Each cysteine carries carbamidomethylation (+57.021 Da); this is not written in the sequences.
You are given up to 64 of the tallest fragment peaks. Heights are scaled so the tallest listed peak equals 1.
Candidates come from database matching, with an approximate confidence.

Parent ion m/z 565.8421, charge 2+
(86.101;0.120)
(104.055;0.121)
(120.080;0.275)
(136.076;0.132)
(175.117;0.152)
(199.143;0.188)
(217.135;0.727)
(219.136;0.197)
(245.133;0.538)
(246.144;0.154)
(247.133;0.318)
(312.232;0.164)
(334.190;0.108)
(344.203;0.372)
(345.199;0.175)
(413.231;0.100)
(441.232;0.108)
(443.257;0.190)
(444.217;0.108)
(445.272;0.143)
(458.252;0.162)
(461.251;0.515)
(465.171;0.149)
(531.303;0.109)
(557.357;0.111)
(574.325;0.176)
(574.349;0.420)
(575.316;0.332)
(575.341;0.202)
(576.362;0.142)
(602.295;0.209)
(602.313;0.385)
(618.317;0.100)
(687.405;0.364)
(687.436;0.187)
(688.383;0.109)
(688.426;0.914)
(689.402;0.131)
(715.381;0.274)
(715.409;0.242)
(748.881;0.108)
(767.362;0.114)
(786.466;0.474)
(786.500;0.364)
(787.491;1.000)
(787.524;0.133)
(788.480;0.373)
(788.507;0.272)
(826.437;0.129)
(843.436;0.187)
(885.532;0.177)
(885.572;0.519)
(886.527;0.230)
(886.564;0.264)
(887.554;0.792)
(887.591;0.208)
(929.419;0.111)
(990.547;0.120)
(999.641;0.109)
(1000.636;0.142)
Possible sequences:
- MLVVLLQGTR as its M+1 isotope	fairly high
- MLVQKDLKR	very low
More than one sequence is compatible with the scan.
Monoisotopic mass: 1128.6689 Da | Matched intensity: 20% | Measured neutral mass: 1129.670 Da (M+1 peak) | Stretches of unproven order: M1-L2, Q7-T9
Peak identities (best match): 104.055 [immonium M] | 175.117 [y1] | 217.135 [a2] | 245.133 [b2] | 344.203 [b3] | 444.217 [y4-NH3] | 461.251 [y4] | 574.325 [y5] | 687.405 [y6]

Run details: Species of origin: Homo sapiens. Peptides were produced with trypsin as the protease. Acquisition instrument: TripleTOF 5600.